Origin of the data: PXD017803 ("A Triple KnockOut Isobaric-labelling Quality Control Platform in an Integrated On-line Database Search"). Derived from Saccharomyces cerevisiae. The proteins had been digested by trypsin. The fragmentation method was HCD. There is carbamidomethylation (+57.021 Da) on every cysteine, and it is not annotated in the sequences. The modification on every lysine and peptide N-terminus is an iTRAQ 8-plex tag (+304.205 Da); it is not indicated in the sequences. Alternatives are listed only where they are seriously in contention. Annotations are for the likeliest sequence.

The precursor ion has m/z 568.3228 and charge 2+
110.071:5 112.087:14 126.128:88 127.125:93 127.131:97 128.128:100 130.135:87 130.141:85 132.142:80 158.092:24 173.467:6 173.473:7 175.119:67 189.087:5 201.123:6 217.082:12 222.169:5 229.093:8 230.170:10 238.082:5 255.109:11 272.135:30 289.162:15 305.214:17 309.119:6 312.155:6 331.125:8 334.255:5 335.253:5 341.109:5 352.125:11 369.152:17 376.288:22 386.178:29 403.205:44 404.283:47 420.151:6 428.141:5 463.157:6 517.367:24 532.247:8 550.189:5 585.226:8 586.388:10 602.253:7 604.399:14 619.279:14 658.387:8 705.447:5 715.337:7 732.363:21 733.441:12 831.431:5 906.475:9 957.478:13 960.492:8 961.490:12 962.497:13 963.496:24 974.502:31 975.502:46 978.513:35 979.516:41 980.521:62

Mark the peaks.
imm. R-NH3 (112.087), y1-NH3 (158.092), y1 (175.119), y2-NH3 (272.135), y2 (289.162), whole tag (305.214), int. SEN (331.125), a1 (376.288), y3-NH3 (386.178), y3 (403.205), b1 (404.283), b2 (517.367), y4 (532.247), b3-H2O (586.388), y5-NH3 (602.253), b3 (604.399), y5 (619.279), a4 (705.447), y6-NH3 (715.337), y6 (732.363), b4 (733.441)

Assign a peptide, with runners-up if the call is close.
VLSENNR (0.99)